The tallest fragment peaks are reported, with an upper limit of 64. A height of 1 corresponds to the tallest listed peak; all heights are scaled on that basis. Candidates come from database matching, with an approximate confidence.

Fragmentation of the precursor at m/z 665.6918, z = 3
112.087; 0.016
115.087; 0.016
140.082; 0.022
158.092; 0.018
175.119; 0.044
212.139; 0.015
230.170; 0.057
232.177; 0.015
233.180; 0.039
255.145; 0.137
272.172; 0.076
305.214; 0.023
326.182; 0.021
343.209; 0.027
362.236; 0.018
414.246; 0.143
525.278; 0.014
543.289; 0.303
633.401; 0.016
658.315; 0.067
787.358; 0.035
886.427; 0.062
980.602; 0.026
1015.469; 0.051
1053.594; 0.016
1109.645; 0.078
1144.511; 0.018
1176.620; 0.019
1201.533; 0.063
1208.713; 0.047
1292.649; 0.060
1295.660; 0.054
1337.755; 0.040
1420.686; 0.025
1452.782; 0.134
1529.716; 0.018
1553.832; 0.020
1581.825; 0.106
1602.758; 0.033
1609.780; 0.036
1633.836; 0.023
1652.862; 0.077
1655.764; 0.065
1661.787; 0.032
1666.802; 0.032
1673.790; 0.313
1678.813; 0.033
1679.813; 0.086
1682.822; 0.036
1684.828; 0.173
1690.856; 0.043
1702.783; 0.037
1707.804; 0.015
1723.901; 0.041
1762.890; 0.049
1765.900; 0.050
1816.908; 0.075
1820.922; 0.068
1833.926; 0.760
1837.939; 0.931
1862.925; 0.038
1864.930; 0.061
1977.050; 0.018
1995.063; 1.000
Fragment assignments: 175.119 y1 | 272.172 y2 | 343.209 y3 | 414.246 y4 | 543.289 y5 | 658.315 y6 | 787.358 y7 | 886.427 y8 | 1015.469 y9 | 1144.511 y10 | 1201.533 y11 | 1633.836 y12 | 362.236 b1 | 980.602 b4 | 1109.645 b5 | 1208.713 b6 | 1337.755 b7 | 1452.782 b8 | 1581.825 b9 | 1652.862 b10 | 1723.901 b11 | 158.092 y1-NH3 | 255.145 y2-NH3 | 326.182 y3-NH3 | 525.278 y5-H2O | 1553.832 a9 | 1995.063 precursor | 112.087 imm. R-NH3 | 305.214 intact tag
Peptide: [+304.2071]-GK[+304.2071]GEEVEDEAAPR
Conf.: 99%
Molecular formula: C72[13C]14H141N19[15N]4O30; Calculated monoisotopic mass: 1994.0566 Da; Error: -1.5 ppm; Explained intensity: 45%; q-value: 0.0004; From protein: Matrix-remodeling-associated protein 7 isoform X1 (MXRA7, A0A9F2WC86); Protein positions: 121-133; Species: Python bivittatus

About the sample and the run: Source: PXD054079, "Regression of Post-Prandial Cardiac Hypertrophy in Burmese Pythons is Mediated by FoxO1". Sample origin: Python bivittatus. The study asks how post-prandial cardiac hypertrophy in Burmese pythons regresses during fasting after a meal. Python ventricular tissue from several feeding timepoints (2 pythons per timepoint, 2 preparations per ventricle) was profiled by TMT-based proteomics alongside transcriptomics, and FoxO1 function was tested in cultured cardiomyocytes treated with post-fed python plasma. Conditions of this sample: material: heart ventricle tissue; mixed: pooled feeding timepoints (TMT multiplex). Proteolysis was carried out with trypsin. Measurements were performed with Q Exactive HF-X as the instrument. Note that fragments of known charge are reported as if singly charged.